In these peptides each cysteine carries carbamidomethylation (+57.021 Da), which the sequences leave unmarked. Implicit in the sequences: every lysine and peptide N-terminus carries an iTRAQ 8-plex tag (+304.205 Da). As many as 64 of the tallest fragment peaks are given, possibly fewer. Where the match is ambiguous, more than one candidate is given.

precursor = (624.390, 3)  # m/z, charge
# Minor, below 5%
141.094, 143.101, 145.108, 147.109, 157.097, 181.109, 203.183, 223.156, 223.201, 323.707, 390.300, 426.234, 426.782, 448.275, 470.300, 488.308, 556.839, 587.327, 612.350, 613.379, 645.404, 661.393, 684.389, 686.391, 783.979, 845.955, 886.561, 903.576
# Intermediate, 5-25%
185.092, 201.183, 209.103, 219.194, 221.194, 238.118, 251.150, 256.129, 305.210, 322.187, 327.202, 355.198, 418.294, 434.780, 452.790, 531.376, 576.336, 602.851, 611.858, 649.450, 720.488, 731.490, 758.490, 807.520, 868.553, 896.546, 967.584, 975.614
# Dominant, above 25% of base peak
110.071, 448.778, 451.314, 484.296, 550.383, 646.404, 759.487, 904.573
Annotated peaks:
451.31 y1 +K
550.38 y2 +V
649.45 y3 +V
720.49 y4 +A
807.52 y5 +S
904.57 y6 +P
452.79 y6 2+
975.61 y7 +A
488.31 y7 2+
556.84 y8 2+ +H
613.38 y9 2+ +L
418.29 b1 +L
531.38 b2 +I
646.40 b3 +D
759.49 b4 +L
896.55 b5 +H
448.78 b5 2+
967.58 b6 +A
484.30 b6 2+
576.34 b8 2+ +PS
611.86 b9 2+ +A
661.39 b10 2+ +V
886.56 y6-H2O
602.85 b9-H2O 2+
390.30 a1
731.49 a4
868.55 a5
157.10 int PS-CO
181.11 int HA-CO
185.09 int PS
209.10 int HA
223.16 int LH-CO
238.12 int APS-H2O
251.15 int LH
256.13 int APS
322.19 int LHA
355.20 int PSAV
110.07 immonium H
305.21 tag ion
Proposed peptide: LIDLHAPSAVVK (secure)
PTMs: only the fixed ones
Chemical formula: C72[13C]14H147N21[15N]2O22
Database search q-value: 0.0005
Protein match: Small ribosomal subunit protein uS10 domain-containing protein (PTTT1_LOCUS33164, A0A8J9X5R5)
Position in protein: 90-101
Order not shown by the fragments: none

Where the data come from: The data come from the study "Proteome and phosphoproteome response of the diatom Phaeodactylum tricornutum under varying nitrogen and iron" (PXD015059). This one is from Phaeodactylum tricornutum. Experimental condition: material: cells. Protein digestion was performed with trypsin. The instrument in this experiment was LTQ Orbitrap Velos.